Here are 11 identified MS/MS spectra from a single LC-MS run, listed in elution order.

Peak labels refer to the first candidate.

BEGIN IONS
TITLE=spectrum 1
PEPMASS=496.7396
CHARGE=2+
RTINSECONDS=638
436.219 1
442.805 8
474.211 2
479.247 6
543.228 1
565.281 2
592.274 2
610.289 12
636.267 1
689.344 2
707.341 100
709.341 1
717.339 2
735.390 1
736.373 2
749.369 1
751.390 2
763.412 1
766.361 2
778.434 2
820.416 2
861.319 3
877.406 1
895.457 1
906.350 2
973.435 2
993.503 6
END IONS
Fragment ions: {"479.25": "y5", "610.29": "y6 +M", "707.34": "y7 +P", "820.42": "y8 +I", "592.27": "y6-H2O"}
Assignment: GDIPMSASSK
Est. probability: 90%
Other candidates: nothing close
Modifications: none
Error: +0.2 ppm
Bond coverage: 4 of 9
Neutral mass: 991.465 Da

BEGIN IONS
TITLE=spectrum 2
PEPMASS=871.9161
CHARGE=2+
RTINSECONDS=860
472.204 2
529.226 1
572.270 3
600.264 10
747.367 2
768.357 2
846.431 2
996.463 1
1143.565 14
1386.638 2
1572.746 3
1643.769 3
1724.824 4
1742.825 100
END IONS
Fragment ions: {"747.37": "y8", "846.43": "y9 +V", "1143.57": "y12 +PAE", "1386.64": "y15 +DGA", "1643.77": "y18 +AGE", "472.20": "b5", "529.23": "b6 +G", "600.26": "b7 +A", "768.36": "b9 +PA", "996.46": "b11 +EV", "572.27": "a7", "1742.83": "p"}
Assignment: VAGEDGAPAEVQDGVGSGK
Est. probability: 90%
Other candidates: nothing close
Modifications: none
Error: +3.3 ppm
Bond coverage: 8 of 18
Protein's organism: Phytophthora nicotianae
Neutral mass: 1741.818 Da

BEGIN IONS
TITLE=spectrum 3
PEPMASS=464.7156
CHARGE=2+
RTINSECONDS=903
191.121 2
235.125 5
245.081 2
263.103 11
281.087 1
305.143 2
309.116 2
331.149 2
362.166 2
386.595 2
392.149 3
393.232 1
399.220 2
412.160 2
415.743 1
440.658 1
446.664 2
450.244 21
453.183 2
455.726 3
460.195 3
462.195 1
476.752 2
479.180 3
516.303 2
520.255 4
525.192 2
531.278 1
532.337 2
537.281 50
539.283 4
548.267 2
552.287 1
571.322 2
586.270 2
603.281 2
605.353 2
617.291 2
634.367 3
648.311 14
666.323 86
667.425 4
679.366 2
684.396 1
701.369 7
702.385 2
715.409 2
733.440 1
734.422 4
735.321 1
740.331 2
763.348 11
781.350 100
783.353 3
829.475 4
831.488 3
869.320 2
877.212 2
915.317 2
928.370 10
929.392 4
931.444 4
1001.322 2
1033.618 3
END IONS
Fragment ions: {"393.23": "y3 +AFR", "450.24": "y4 +G", "537.28": "y5 +S", "666.32": "y6 +E", "781.35": "y7 +D", "263.10": "b2 +FD", "392.15": "b3 +E", "479.18": "b4 +S", "520.26": "y5-NH3", "648.31": "y6-H2O", "763.35": "y7-H2O"}
Assignment: FDESGAFR
Est. probability: 99%
Other candidates: nothing close
Modifications: none
Error: +8.6 ppm
Bond coverage: 5 of 7
Protein's organism: Phytophthora nicotianae
Neutral mass: 927.417 Da

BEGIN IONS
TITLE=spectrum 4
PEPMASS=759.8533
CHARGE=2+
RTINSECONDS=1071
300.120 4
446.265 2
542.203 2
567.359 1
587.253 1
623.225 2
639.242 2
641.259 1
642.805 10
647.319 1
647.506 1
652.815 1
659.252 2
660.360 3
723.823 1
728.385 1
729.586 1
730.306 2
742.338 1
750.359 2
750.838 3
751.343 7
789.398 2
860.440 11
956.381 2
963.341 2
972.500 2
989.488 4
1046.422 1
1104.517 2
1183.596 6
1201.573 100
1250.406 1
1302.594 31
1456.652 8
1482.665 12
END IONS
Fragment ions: {"446.27": "y4", "660.36": "y6 +DV", "789.40": "y7 +E", "860.44": "y8 +A", "989.49": "y9 +E", "1104.52": "y10 +D", "1201.57": "y11 +P", "1302.59": "y12 +T", "659.25": "b6", "730.31": "b7 +A", "642.81": "y12-H2O++", "300.12": "b3-H2O", "750.84": "p-H2O++", "751.34": "p-NH3++"}
Assignment: DTTPDEAEDVEAVK
Est. probability: 90%
Other candidates: nothing close
Modifications: none
Error: +12.3 ppm
Bond coverage: 8 of 13
Neutral mass: 1517.692 Da

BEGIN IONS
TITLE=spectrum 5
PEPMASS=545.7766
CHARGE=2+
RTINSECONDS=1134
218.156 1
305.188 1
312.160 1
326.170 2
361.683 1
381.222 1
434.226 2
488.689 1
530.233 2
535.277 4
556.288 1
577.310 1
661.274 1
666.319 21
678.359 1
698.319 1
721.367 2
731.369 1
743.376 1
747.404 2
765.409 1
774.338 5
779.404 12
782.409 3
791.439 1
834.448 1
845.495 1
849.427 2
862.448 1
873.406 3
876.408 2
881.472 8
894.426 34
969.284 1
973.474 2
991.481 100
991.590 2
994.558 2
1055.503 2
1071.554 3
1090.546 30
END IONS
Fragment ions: {"218.16": "y2 +AK", "434.23": "y4 +TD", "535.28": "y5 +T", "666.32": "y6 +M", "779.40": "y7 +L", "894.43": "y8 +D", "991.48": "y9 +P", "312.16": "b3 +VPD", "556.29": "b5 +LM", "873.41": "b8 +TTD", "876.41": "y8-H2O", "973.47": "y9-H2O"}
Assignment: VPDLMTTDAK
Est. probability: 99%
Other candidates: nothing close
Modifications: none
Error: +0.9 ppm
Bond coverage: 7 of 9
Neutral mass: 1089.539 Da

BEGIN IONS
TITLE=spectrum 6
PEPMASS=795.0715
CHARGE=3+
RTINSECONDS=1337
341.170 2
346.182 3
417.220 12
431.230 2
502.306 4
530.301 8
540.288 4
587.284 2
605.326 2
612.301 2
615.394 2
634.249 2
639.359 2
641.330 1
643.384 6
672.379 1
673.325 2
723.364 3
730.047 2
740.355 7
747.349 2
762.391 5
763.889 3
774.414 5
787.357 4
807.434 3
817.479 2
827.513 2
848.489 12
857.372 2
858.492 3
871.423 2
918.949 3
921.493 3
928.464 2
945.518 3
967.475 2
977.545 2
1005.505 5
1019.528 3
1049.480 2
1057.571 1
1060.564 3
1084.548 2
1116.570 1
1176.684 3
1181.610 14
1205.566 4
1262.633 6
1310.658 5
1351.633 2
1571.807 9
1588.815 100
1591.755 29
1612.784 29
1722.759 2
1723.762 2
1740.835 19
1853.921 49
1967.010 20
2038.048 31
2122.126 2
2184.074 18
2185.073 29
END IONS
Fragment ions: {"540.29": "y5", "639.36": "y6 +V", "807.43": "y8 +PA", "921.49": "y9 +N", "1084.55": "y10 +Y", "1181.61": "y11 +P", "1310.66": "y12 +E", "1612.78": "y15 +SSQ", "1740.84": "y16 +Q", "1853.92": "y17 +L", "1967.01": "y18 +I", "2038.05": "y19 +A", "1019.53": "y19++", "2185.07": "y20 +M[+15.9949]", "346.18": "b3 +VVM[+15.9949]", "417.22": "b4 +A", "530.30": "b5 +I", "643.38": "b6 +L", "858.49": "b8 +QS", "945.52": "b9 +S", "918.95": "y17-NH3++", "502.31": "a5", "615.39": "a6"}
Assignment: VVM[+15.9949]AILQSSQEPYNPAVHNAAK
Est. probability: 99%
Other candidates: nothing close
Modifications: oxidation on M3
Error: -3.1 ppm
Bond coverage: 15 of 21
Protein's organism: Phytophthora nicotianae
Neutral mass: 2382.193 Da

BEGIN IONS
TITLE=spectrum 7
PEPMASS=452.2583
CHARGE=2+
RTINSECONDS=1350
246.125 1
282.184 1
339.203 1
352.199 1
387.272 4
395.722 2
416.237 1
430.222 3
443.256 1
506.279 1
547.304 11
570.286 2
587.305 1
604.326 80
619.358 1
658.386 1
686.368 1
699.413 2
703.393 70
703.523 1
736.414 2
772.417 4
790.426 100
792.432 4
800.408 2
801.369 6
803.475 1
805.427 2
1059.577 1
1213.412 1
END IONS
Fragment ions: {"387.27": "y3 +LVR", "547.30": "y4 +C[+57.0215]", "604.33": "y5 +G", "703.39": "y6 +V", "352.20": "y6++", "790.43": "y7 +S", "686.37": "y6-NH3", "772.42": "y7-H2O", "282.18": "b3-H2O", "339.20": "b4-H2O", "443.26": "p-H2O++"}
Assignment: LSVGC[+57.0215]LVR
Est. probability: 99%
Other candidates: nothing close
Modifications: carbamidomethylation on C5
Error: +1.4 ppm
Bond coverage: 5 of 7
Neutral mass: 902.502 Da

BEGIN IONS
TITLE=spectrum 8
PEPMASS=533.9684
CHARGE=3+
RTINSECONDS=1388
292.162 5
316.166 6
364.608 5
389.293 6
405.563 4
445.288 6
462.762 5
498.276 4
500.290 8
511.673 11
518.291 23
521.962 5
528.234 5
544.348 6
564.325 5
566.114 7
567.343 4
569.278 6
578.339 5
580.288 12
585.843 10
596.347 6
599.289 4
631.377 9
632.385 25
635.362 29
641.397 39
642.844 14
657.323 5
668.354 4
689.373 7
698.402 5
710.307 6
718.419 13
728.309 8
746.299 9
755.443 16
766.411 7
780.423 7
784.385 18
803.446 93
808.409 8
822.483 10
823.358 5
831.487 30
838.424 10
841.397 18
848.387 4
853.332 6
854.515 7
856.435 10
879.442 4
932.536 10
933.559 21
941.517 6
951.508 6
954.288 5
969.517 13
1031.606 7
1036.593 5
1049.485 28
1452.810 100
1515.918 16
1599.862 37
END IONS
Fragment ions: {"518.29": "y4", "631.38": "y5 +I", "831.49": "y7 +SL", "932.54": "y8 +T", "1031.61": "y9 +V", "698.40": "y12++ +LNH", "1452.81": "y13 +G", "569.28": "b5", "668.35": "b6 +V", "856.44": "b8 +TS", "969.52": "b9 +L", "500.29": "y4-H2O", "838.42": "b8-H2O", "951.51": "b9-H2O", "941.52": "a9"}
Assignment: FGLNHVTSLIENKK
Est. probability: 99%
Other candidates: nothing close
Modifications: none
Error: +3.3 ppm
Bond coverage: 8 of 13
Neutral mass: 1598.883 Da

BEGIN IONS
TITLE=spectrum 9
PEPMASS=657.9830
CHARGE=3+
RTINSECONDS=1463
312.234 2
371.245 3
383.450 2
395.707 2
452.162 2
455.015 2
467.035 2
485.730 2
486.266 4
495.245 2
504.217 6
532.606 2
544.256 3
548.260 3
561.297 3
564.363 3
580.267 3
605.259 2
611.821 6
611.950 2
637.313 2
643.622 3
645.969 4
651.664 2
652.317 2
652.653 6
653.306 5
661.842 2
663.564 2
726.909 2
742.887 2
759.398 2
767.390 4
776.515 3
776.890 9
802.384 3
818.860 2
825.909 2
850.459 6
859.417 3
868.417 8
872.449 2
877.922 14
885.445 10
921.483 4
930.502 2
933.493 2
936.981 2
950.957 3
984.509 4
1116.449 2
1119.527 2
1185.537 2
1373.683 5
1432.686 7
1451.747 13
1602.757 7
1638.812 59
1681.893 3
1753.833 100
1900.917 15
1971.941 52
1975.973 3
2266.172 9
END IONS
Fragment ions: {"371.25": "y3 +PVR", "486.27": "y4 +D", "885.45": "y8", "984.51": "y9 +V", "561.30": "y10++ +H", "611.82": "y11++ +T", "1638.81": "y15", "1753.83": "y16 +D", "1900.92": "y17 +F", "950.96": "y17++", "544.26": "b10++", "868.42": "y8-NH3", "767.39": "y14-H2O++", "504.22": "b5-H2O", "652.32": "p-NH3+++", "1971.94": "p"}
Assignment: AFDSTEVTHVEGNVDPVR
Est. probability: 99%
Other candidates: nothing close
Modifications: none
Error: -3.1 ppm
Bond coverage: 9 of 17
Neutral mass: 1970.927 Da

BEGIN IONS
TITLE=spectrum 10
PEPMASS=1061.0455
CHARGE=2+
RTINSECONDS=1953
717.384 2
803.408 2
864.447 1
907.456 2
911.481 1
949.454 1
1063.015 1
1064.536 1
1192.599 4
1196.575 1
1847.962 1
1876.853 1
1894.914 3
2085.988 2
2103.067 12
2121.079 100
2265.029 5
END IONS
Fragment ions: {"717.38": "y7", "864.45": "y8 +F", "1064.54": "y10 +AE", "1192.60": "y11 +Q", "1894.91": "y18", "911.48": "b9-H2O", "2121.08": "p"}
Assignment: LLTTNTDGIQAEFGEEVGVK
Est. probability: 90%
Other candidates: nothing close
Modifications: none
Error: +6.0 ppm
Bond coverage: 5 of 19
Neutral mass: 2120.076 Da

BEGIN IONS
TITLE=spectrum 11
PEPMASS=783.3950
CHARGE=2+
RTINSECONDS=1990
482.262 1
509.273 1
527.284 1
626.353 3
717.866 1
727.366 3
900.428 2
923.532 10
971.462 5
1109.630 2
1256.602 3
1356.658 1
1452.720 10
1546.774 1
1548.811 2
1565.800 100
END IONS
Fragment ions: {"900.43": "y7", "971.46": "y8 +A", "1256.60": "y11 +GDL", "1452.72": "y13 +PV", "482.26": "b5", "717.87": "y13-H2O++", "1565.80": "p"}
Assignment: LPVGDLATQYFADR
Est. probability: 90%
Other candidates: nothing close
Modifications: none
Error: -8.4 ppm
Bond coverage: 5 of 13
Neutral mass: 1564.775 Da

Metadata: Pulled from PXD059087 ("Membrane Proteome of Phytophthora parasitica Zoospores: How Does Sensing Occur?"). Species of origin: Phytophthora nicotianae. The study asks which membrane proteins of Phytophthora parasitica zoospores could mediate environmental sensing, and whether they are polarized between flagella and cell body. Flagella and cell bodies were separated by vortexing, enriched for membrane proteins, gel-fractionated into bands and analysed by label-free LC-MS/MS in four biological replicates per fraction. Flagella and cell bodies separated, membrane proteins enriched (Mem-PER kit), SDS-PAGE gel bands trypsin-digested, C18 desalted; nanoElute C18 Aurora column, timsTOF Pro, positive DDA-PASEF, PEAKS label-free quantification. Sample details: material: zoospore flagella membrane fraction; time: zoospore stage; medium: V8 liquid medium, then 2% water agar for 7 days, zoospores released in water; extract: membrane-enriched (Mem-PER), SDS-PAGE gel band in-gel tryptic digest. The enzyme used for digestion was trypsin. What were the spectra measured on? timsTOF Pro.